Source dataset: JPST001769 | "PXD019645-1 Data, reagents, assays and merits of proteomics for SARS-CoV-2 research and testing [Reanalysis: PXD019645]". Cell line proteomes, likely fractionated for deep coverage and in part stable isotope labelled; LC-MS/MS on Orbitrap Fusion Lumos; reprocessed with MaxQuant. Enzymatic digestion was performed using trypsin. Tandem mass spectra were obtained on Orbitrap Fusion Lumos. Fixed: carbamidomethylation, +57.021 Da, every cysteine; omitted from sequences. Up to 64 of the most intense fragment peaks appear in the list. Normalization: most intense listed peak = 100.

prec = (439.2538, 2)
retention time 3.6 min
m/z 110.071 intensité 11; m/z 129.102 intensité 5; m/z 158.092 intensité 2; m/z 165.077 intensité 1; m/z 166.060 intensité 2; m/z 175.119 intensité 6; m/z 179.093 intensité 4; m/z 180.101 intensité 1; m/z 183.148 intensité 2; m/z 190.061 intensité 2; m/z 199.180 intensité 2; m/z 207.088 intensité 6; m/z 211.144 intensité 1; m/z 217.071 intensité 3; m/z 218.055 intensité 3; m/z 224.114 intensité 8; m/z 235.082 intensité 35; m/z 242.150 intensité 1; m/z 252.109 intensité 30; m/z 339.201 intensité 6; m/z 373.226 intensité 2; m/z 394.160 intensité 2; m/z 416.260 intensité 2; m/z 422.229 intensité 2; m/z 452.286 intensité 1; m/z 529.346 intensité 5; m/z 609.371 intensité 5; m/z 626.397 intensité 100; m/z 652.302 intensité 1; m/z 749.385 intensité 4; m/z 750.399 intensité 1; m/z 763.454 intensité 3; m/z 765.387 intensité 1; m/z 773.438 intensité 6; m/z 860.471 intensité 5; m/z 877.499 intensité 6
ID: NHPLQIR
Confidence: firm
Molecular formula: C38H64N14O10 | Intensity explained: 81% | Bonds covered: 5 of 6 | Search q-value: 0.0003 | Observed mass: 876.493 Da | Order not shown by the fragments: Q5-I6
Explained peaks:
m/z 110.071 intensité 11 = immonium H; m/z 129.102 intensité 5 = n/a; m/z 158.092 intensité 2 = y1-NH3; m/z 165.077 intensité 1 = n/a; m/z 166.060 intensité 2 = n/a; m/z 175.119 intensité 6 = y1; m/z 179.093 intensité 4 = n/a; m/z 180.101 intensité 1 = n/a; m/z 183.148 intensité 2 = internal PL-CO; m/z 190.061 intensité 2 = n/a; m/z 199.180 intensité 2 = n/a; m/z 207.088 intensité 6 = n/a; m/z 211.144 intensité 1 = internal PL; m/z 217.071 intensité 3 = n/a; m/z 218.055 intensité 3 = n/a; m/z 224.114 intensité 8 = a2; m/z 235.082 intensité 35 = b2-NH3; m/z 242.150 intensité 1 = internal LQ; m/z 252.109 intensité 30 = b2; m/z 339.201 intensité 6 = internal PLQ; m/z 373.226 intensité 2 = n/a; m/z 394.160 intensité 2 = n/a; m/z 416.260 intensité 2 = y3; m/z 422.229 intensité 2 = n/a; m/z 452.286 intensité 1 = internal PLQI; m/z 529.346 intensité 5 = y4; m/z 609.371 intensité 5 = y5-NH3; m/z 626.397 intensité 100 = y5; m/z 652.302 intensité 1 = n/a; m/z 749.385 intensité 4 = n/a; m/z 750.399 intensité 1 = n/a; m/z 763.454 intensité 3 = y6; m/z 765.387 intensité 1 = n/a; m/z 773.438 intensité 6 = n/a; m/z 860.471 intensité 5 = n/a; m/z 877.499 intensité 6 = precursor